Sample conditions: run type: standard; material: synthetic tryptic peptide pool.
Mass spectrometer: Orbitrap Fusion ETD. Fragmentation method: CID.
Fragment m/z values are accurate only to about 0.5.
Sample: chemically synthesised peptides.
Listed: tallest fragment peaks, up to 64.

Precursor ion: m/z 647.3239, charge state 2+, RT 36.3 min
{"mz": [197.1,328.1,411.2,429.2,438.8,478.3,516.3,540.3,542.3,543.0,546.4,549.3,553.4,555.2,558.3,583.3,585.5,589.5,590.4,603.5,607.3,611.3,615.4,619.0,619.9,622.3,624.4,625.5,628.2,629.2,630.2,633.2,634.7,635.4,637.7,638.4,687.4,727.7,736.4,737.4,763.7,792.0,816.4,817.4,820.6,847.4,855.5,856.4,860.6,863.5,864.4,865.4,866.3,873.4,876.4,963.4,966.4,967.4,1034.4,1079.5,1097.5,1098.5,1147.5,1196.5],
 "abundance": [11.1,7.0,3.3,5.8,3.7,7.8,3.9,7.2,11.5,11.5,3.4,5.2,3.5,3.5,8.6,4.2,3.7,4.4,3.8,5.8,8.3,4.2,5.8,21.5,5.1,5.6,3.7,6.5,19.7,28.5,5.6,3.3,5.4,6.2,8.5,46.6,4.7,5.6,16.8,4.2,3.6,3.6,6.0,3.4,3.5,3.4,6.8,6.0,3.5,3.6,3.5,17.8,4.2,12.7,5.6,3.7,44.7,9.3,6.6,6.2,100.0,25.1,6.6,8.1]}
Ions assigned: 478.3 (y4); 607.3 (y5 +E); 736.4 (y6 +E); 865.4 (y7 +E); 966.4 (y8 +T); 1097.5 (y9 +M); 549.3 (y9^2+); 1196.5 (y10 +V); 197.1 (b2 +PV); 328.1 (b3 +M); 429.2 (b4 +T); 558.3 (b5 +E); 687.4 (b6 +E); 816.4 (b7 +E); 963.4 (b8 +F); 1034.4 (b9 +A); 1147.5 (b10 +L); 847.4 (y7-H2O); 1079.5 (y9-H2O); 411.2 (b4-H2O); 638.4 (precursor-H2O^2+); 737.4 (y6 isotope); 817.4 (b7 isotope); 866.3 (y7 isotope); 967.4 (y8 isotope); 1098.5 (y9 isotope)
Leading candidate: PVMTEEEFALK, probability 99%
Mods: none; Molecular formula: C58H92N12O19S; Error: +0.8 ppm; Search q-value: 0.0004; Observed mass: 1292.633 Da; Specificity: one end was not made by the enzyme